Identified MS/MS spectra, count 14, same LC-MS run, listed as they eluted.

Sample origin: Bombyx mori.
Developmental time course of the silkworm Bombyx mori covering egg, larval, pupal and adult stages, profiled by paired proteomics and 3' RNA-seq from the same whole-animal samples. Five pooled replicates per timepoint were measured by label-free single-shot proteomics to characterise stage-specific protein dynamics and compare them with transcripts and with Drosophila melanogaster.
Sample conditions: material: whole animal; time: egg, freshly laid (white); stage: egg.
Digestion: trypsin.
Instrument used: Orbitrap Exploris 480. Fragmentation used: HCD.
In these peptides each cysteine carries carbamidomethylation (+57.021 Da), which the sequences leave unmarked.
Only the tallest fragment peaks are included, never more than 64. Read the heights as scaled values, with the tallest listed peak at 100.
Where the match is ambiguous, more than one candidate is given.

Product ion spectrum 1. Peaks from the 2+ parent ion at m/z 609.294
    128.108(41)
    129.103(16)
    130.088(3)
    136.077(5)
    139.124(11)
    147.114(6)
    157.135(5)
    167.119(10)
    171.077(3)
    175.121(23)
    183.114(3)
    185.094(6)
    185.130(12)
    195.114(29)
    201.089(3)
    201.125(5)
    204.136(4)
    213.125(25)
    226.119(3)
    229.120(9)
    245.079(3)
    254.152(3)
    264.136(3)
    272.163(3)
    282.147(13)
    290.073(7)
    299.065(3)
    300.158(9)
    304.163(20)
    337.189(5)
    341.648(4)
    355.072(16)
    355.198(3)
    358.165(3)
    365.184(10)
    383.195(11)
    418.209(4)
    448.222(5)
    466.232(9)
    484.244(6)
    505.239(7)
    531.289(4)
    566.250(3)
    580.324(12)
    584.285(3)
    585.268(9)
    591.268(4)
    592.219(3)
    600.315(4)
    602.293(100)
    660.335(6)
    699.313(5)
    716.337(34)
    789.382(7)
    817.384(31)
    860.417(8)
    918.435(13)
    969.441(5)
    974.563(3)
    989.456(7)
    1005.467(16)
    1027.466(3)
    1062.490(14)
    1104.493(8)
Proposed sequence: LDEAEEEVQR
Certainty: strong, 90%
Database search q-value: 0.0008
Annotated peaks: 175.121 = y1, 201.125 = a2, 229.120 = b2, 358.165 = b3, 531.289 = y4, 660.335 = y5, 789.382 = y6, 860.417 = y7, 989.456 = y8, 1104.493 = y9

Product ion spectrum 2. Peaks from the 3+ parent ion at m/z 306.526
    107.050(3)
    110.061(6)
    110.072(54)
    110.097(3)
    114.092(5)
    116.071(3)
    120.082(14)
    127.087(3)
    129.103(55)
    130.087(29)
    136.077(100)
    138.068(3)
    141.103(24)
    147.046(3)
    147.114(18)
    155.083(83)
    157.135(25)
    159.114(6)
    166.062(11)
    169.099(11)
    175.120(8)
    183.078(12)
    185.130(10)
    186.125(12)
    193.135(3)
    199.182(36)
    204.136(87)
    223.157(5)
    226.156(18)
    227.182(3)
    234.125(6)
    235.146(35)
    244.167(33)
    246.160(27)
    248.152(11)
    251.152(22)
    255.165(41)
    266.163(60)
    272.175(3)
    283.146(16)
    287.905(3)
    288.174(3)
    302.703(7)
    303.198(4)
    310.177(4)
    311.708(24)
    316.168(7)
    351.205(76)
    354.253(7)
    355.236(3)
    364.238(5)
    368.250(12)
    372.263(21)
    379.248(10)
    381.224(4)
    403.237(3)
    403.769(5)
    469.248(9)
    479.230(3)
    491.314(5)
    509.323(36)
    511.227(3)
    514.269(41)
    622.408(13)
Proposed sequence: [Gln->pyro-Glu]-QALIHKPK
Certainty: very strong, 99%
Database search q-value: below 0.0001
Annotated peaks: 110.072 = Imm-H, 129.103 = y1-H2O, 130.087 = y1-NH3, 147.114 = y1, 155.083 = a2, 183.078 = b2, 226.156 = y2-H2O, 244.167 = y2, 255.165 = y4 2+, 303.198 = y5-NH3 2+, 311.708 = y5 2+, 354.253 = y3-H2O, 355.236 = y3-NH3, 364.238 = internal LIH, 368.250 = y6 2+, 372.263 = y3, 379.248 = internal IHK, 403.769 = y7 2+, 491.314 = y4-H2O, 509.323 = y4, 622.408 = y5

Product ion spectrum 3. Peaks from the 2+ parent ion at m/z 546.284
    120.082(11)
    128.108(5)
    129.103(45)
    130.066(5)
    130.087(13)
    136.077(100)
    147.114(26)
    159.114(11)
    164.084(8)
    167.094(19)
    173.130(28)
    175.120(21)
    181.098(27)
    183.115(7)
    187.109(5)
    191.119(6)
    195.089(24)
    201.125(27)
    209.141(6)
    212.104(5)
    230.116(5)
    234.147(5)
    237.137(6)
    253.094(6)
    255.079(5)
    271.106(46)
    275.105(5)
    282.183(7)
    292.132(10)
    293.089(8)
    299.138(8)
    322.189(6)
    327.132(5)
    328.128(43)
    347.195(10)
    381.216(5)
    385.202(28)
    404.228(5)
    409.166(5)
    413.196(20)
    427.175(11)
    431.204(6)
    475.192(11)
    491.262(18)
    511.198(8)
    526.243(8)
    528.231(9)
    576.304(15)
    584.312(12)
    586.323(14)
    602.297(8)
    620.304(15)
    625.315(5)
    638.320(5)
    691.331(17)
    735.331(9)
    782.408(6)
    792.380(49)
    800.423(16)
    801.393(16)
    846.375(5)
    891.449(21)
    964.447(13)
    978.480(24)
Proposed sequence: LSVTDTQAEK
Certainty: very strong, 99%
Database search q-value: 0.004
Annotated peaks: 129.103 = y1-H2O, 130.087 = y1-NH3, 147.114 = y1, 173.130 = a2, 183.115 = b2-H2O, 201.125 = b2, 282.183 = b3-H2O, 347.195 = y3, 576.304 = y5, 691.331 = y6, 792.380 = y7, 891.449 = y8, 978.480 = y9

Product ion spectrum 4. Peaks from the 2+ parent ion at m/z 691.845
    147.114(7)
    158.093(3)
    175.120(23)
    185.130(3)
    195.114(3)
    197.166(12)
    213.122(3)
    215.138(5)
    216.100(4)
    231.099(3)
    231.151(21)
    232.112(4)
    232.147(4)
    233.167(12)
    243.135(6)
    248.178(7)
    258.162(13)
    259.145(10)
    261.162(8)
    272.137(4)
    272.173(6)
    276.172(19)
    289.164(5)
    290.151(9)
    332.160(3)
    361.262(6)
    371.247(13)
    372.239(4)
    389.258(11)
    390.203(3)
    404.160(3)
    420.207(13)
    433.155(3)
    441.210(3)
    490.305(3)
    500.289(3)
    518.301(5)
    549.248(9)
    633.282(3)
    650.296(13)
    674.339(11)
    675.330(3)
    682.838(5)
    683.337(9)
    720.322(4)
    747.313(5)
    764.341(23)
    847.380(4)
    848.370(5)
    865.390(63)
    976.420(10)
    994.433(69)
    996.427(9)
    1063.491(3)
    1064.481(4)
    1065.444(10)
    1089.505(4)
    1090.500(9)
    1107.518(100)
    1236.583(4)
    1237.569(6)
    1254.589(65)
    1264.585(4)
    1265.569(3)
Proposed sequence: KFLETNTEMNR
Certainty: very strong, 99%
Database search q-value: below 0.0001
Protein: LRP16 protein (732954, Q1HPZ5)
Species: Bombyx mori
Annotated peaks: 158.093 = y1-NH3, 175.120 = y1, 216.100 = internal TN, 231.099 = internal ET, 233.167 = internal FL-CO, 243.135 = internal LE, 248.178 = a2, 258.162 = b2-H2O, 259.145 = b2-NH3, 261.162 = internal FL, 272.137 = y2-NH3, 276.172 = b2, 289.164 = y2, 361.262 = a3, 371.247 = b3-H2O, 389.258 = b3, 390.203 = internal FLE, 420.207 = y3, 490.305 = a4, 500.289 = b4-H2O, 518.301 = b4, 549.248 = y4, 650.296 = y5, 682.838 = precursor-H2O 2+, 683.337 = precursor-NH3 2+, 747.313 = y6-NH3, 764.341 = y6, 847.380 = y7-H2O, 848.370 = y7-NH3, 865.390 = y7, 976.420 = y8-H2O, 994.433 = y8, 1089.505 = y9-H2O, 1090.500 = y9-NH3, 1107.518 = y9, 1236.583 = y10-H2O, 1237.569 = y10-NH3, 1254.589 = y10

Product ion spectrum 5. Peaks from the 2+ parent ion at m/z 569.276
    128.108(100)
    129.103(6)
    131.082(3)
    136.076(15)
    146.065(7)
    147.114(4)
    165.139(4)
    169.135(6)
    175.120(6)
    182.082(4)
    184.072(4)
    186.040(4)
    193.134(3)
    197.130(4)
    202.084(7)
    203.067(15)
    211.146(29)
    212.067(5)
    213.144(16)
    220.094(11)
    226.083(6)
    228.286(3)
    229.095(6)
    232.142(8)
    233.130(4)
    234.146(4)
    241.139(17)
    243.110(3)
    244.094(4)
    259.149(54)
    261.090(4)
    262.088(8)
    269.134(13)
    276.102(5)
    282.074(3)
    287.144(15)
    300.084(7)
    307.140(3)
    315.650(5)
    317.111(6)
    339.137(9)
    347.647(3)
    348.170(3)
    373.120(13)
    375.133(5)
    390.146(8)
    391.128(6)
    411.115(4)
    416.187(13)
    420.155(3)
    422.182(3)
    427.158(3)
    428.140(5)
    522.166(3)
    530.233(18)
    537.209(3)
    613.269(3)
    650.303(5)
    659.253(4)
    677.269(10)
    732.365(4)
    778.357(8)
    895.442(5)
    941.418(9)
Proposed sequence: VPYQIDSCR
Certainty: strong, 90%
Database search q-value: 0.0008
Annotated peaks: 136.076 = Imm-Y, 169.135 = a2, 175.120 = y1, 197.130 = b2, 422.182 = y3, 537.209 = y4, 650.303 = y5, 778.357 = y6, 941.418 = y7

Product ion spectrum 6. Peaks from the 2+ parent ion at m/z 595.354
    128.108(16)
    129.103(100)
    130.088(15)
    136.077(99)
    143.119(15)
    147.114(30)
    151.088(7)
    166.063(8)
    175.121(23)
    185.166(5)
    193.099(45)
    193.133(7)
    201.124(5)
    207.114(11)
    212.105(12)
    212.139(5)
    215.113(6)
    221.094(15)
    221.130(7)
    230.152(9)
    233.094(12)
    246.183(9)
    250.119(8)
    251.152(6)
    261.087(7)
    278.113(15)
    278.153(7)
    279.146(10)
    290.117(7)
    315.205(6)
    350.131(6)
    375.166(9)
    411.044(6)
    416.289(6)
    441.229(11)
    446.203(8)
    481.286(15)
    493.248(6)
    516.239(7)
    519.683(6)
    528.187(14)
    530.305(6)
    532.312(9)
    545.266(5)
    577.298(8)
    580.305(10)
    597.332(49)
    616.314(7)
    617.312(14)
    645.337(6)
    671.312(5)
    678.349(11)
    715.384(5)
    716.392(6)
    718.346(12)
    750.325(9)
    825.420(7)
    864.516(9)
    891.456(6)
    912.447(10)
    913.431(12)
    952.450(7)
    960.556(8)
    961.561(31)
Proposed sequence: KTPNYAVAVVK
Certainty: strong, 90%
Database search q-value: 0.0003
Protein: Transferrin (692564, O97158)
Species: Bombyx mori
Annotated peaks: 129.103 = y1-H2O, 130.088 = y1-NH3, 136.077 = Imm-Y, 147.114 = y1, 212.139 = b2-H2O, 230.152 = b2, 246.183 = y2, 375.166 = internal PNY, 416.289 = y4, 446.203 = internal PNYA, 616.314 = internal PNYAVA, 960.556 = y9

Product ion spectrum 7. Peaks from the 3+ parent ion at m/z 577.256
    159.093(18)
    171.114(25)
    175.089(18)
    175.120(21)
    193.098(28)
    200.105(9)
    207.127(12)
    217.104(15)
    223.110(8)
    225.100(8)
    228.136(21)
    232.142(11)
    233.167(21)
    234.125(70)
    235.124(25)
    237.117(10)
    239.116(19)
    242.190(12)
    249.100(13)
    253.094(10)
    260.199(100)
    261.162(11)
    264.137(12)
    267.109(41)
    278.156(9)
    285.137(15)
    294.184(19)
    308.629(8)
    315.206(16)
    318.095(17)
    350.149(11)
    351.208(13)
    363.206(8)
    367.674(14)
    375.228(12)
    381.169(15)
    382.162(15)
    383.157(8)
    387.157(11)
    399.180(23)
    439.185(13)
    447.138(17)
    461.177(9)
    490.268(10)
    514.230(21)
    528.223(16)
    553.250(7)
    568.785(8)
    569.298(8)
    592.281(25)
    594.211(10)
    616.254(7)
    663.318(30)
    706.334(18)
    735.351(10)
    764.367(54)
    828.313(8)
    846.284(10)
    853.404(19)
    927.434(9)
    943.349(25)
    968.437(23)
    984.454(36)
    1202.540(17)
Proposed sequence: NFHEPHDFTDDDIK
Certainty: very strong, 99%
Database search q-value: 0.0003
Protein: Glutaminyl-peptide cyclotransferase (A0A8R2GA92)
Species: Bombyx mori
Annotated peaks: 234.125 = a2, 237.117 = y4-NH3 2+, 242.190 = y2-H2O, 260.199 = y2, 350.149 = internal PHD, 375.228 = y3, 381.169 = b3-H2O, 399.180 = b3, 439.185 = b7 2+, 447.138 = internal TDDD, 528.223 = b4, 553.250 = y9 2+, 706.334 = y6, 853.404 = y7, 968.437 = y8, 1202.540 = y10

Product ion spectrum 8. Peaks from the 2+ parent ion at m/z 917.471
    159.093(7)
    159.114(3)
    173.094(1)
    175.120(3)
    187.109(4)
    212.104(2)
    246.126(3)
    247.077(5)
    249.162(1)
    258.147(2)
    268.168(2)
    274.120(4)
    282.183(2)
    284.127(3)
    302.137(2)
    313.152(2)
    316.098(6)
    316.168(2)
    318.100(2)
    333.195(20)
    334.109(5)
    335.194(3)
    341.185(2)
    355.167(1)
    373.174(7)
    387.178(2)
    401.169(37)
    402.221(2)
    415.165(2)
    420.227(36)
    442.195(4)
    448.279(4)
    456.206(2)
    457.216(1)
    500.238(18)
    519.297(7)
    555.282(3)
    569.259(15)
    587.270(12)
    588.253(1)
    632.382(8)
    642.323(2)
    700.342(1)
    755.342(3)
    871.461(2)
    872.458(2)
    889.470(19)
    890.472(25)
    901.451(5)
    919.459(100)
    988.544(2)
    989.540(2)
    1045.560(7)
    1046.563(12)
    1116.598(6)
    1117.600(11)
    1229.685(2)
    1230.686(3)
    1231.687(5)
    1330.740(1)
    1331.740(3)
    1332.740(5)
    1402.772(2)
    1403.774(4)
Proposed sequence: MDSVATLAGVPNTELSTK
Certainty: strong, 90%
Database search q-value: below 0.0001
Annotated peaks: 247.077 = b2, 316.098 = b3-H2O, 334.109 = b3, 335.194 = y3, 415.165 = b4-H2O, 448.279 = y4, 700.342 = b7-H2O, 871.461 = y8-H2O, 889.470 = y8, 988.544 = y9, 1045.560 = y10, 1116.598 = y11, 1229.685 = y12, 1330.740 = y13

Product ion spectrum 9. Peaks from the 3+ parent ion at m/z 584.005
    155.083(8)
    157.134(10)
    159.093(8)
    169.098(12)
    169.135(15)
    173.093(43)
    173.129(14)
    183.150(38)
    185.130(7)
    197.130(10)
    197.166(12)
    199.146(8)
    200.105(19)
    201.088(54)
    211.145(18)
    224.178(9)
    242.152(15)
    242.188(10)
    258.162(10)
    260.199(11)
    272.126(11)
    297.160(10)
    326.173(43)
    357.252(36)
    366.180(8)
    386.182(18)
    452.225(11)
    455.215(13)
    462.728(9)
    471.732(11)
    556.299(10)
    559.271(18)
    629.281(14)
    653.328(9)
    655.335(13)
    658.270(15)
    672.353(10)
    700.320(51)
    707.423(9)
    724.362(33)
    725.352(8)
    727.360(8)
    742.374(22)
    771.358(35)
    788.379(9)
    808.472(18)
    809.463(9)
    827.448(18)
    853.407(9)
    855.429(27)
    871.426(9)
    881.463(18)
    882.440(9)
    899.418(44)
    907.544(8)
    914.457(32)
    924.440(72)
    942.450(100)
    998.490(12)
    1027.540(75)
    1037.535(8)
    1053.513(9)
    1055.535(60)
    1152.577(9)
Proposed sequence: KLPLDEFVTHNVPLK
Certainty: strong, 90%
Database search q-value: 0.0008
Annotated peaks: 224.178 = b2-H2O, 242.188 = b2, 260.199 = y2, 357.252 = y3, 707.423 = y6, 808.472 = y7, 907.544 = y8

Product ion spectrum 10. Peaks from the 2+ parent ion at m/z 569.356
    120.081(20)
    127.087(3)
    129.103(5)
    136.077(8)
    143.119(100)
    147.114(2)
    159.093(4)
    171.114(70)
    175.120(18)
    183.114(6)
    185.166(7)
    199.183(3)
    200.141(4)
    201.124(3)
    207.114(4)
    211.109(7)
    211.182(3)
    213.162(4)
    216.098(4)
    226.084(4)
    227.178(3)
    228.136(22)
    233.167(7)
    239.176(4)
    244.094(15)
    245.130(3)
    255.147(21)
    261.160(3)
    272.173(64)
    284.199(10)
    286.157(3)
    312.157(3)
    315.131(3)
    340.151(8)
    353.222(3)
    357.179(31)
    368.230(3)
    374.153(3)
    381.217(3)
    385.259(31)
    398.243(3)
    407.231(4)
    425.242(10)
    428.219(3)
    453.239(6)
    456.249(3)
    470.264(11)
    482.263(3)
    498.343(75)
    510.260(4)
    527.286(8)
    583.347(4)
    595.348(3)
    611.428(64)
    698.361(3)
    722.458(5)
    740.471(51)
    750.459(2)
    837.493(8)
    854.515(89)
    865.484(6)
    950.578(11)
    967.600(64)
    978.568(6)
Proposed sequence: AVLNEILIPR
Certainty: very strong, 99%
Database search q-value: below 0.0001
Protein: Glutaminyl-peptide cyclotransferase (A0A8R2GA92)
Species: Bombyx mori
Annotated peaks: 143.119 = a2, 171.114 = b2, 175.120 = y1, 185.166 = internal VL-CO, 199.183 = internal IL-CO, 200.141 = internal LN-CO, 213.162 = internal VL, 216.098 = internal NE-CO, 226.084 = internal NE-H2O, 227.178 = internal IL, 228.136 = internal LN, 244.094 = internal NE, 255.147 = y2-NH3, 272.173 = y2, 284.199 = b3, 357.179 = internal LNE, 368.230 = y3-NH3, 381.217 = b4-NH3, 385.259 = y3, 398.243 = b4, 456.249 = internal VLNE, 470.264 = internal LNEI, 498.343 = y4, 510.260 = b5-NH3, 527.286 = b5, 611.428 = y5, 722.458 = y6-H2O, 740.471 = y6, 837.493 = y7-NH3, 854.515 = y7, 950.578 = y8-NH3, 967.600 = y8

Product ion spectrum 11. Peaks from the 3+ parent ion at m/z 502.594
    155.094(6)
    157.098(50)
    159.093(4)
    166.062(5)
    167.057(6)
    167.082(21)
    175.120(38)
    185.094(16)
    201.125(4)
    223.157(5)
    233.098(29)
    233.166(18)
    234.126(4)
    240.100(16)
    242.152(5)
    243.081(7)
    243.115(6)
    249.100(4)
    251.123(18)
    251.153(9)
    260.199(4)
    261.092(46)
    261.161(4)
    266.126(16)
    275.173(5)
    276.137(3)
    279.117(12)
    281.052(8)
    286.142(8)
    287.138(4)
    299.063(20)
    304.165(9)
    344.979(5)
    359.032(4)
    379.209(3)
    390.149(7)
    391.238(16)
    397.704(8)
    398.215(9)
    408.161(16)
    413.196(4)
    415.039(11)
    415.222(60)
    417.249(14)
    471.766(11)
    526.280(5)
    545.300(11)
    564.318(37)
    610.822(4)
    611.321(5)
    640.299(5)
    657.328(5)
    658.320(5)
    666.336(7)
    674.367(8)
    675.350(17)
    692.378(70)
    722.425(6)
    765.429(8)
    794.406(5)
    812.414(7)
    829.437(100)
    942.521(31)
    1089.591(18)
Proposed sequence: GVEMFIHQFLER
Certainty: very strong, 99%
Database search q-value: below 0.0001
Protein: Leucine carboxyl methyltransferase 1 (A0A8R2DMN2)
Species: Bombyx mori
Annotated peaks: 157.098 = b2, 175.120 = y1, 223.157 = internal IH-CO, 233.098 = internal EM-CO, 233.166 = internal FI-CO, 243.081 = internal EM-H2O, 251.123 = internal MF-CO, 251.153 = internal IH, 261.092 = internal EM, 261.161 = internal FI, 266.126 = internal HQ, 276.137 = internal QF, 279.117 = internal MF, 286.142 = b3, 287.138 = y2-NH3, 304.165 = y2, 379.209 = internal IHQ, 390.149 = internal EMF-H2O, 408.161 = internal EMF, 413.196 = internal HQF, 415.222 = y6 2+, 417.249 = y3, 471.766 = y7 2+, 526.280 = internal FIHQ, 545.300 = y8 2+, 564.318 = y4, 610.822 = y9 2+, 611.321 = y9 2+ isotope, 657.328 = b11-H2O 2+, 666.336 = b11 2+, 674.367 = y5-H2O, 675.350 = y10 2+, 692.378 = y5, 812.414 = y6-NH3, 829.437 = y6, 942.521 = y7, 1089.591 = y8

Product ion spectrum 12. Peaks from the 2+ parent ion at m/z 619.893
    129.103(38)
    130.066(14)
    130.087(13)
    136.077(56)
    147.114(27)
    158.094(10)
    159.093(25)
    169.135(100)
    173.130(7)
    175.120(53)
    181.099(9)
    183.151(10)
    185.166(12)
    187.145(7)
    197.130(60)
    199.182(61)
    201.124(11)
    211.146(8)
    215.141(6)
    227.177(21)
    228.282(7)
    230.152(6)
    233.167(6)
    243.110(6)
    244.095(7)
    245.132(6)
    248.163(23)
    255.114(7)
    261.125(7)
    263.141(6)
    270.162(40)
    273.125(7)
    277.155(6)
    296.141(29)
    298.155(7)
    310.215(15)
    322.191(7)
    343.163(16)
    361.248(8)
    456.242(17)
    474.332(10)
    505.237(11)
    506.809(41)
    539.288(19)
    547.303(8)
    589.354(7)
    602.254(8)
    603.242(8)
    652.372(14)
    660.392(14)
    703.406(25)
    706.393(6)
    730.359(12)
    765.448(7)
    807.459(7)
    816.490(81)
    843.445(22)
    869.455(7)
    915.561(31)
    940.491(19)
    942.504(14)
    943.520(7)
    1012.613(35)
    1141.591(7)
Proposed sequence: LLPVINDLITK
Certainty: very strong, 99%
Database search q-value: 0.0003
Protein: Peroxisomal biogenesis factor 3 (692959, Q2F5N6)
Species: Bombyx mori
Annotated peaks: 129.103 = y1-H2O, 130.087 = y1-NH3, 147.114 = y1, 199.182 = a2, 227.177 = b2, 230.152 = y2-H2O, 248.163 = y2, 310.215 = internal LPV, 343.163 = internal IND, 361.248 = y3, 474.332 = y4, 506.809 = y9 2+, 539.288 = internal PVIND, 589.354 = y5, 652.372 = internal PVINDL, 703.406 = y6, 765.448 = b7, 816.490 = y7, 915.561 = y8, 1012.613 = y9

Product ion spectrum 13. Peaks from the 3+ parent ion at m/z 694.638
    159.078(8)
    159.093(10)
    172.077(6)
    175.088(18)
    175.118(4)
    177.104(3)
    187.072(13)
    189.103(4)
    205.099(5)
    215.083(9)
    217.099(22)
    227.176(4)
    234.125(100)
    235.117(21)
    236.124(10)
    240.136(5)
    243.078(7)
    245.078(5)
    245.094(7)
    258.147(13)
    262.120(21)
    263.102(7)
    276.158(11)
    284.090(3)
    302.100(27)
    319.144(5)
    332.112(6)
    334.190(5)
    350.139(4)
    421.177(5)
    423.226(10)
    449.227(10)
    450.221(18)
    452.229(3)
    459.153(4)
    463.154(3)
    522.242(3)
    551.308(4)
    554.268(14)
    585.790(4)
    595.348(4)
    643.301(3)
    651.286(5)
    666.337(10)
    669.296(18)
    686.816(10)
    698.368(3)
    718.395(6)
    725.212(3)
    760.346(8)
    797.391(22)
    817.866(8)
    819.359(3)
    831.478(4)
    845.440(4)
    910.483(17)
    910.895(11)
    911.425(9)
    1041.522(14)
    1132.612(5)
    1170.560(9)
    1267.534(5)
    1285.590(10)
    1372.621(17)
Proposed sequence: NFGEDFSDEMLKDMFEK
Certainty: very strong, 99%
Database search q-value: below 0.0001
Annotated peaks: 159.078 = internal GE-CO, 177.104 = internal FG-CO, 187.072 = internal GE, 205.099 = internal FG, 234.125 = a2, 245.078 = internal ED, 245.094 = b2-NH3, 258.147 = y2-H2O, 262.120 = b2, 276.158 = y2, 284.090 = internal GED-H2O, 302.100 = internal GED, 319.144 = b3, 332.112 = internal SDE, 350.139 = internal DFS, 423.226 = y3, 463.154 = internal SDEM, 522.242 = internal KDMF, 554.268 = y4, 585.790 = y9 2+, 643.301 = y10 2+, 651.286 = y5-H2O, 669.296 = y5, 686.816 = y11 2+, 760.346 = y12 2+, 797.391 = y6, 817.866 = y13 2+, 910.483 = y7, 910.895 = y15 2+, 1041.522 = y8, 1170.560 = y9, 1285.590 = y10, 1372.621 = y11

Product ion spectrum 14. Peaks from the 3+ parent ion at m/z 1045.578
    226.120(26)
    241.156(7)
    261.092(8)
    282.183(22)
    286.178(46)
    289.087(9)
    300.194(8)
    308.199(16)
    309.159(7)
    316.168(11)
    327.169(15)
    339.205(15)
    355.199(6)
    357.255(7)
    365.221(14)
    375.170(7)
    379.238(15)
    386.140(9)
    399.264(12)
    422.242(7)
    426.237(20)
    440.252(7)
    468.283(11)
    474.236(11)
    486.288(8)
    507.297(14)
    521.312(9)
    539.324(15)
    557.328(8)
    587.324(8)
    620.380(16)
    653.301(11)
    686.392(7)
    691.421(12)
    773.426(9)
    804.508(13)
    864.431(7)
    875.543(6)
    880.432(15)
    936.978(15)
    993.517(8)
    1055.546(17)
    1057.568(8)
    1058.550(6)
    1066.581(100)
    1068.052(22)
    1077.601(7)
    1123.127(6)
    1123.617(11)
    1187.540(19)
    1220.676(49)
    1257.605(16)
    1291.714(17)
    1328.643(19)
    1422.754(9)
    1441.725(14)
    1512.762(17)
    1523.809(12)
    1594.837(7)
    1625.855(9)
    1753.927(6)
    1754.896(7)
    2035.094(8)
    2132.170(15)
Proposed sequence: SVVLSAFSVLPPLAQLALASDGETHEELLK
Certainty: strong, 90%
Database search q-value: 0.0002
Protein: Serpin domain-containing protein (692739, A0A8R2R1Y4)
Species: Bombyx mori
Annotated peaks: 282.183 = internal PLA, 286.178 = b3, 300.194 = internal VLS, 308.199 = internal LPP, 379.238 = internal PPLA, 399.264 = b4, 426.237 = y7-H2O 2+, 468.283 = b5-H2O, 486.288 = b5, 507.297 = internal PPLAQ, 539.324 = b6-H2O, 557.328 = b6, 620.380 = internal PPLAQL, 686.392 = b7-H2O, 773.426 = b8-H2O, 1055.546 = y9, 1057.568 = y20-H2O 2+, 1066.581 = y20 2+, 1123.127 = y21 2+, 1257.605 = y11, 1328.643 = y12, 1441.725 = y13, 1512.762 = y14, 1625.855 = y15, 1753.927 = y16, 2035.094 = y19, 2132.170 = y20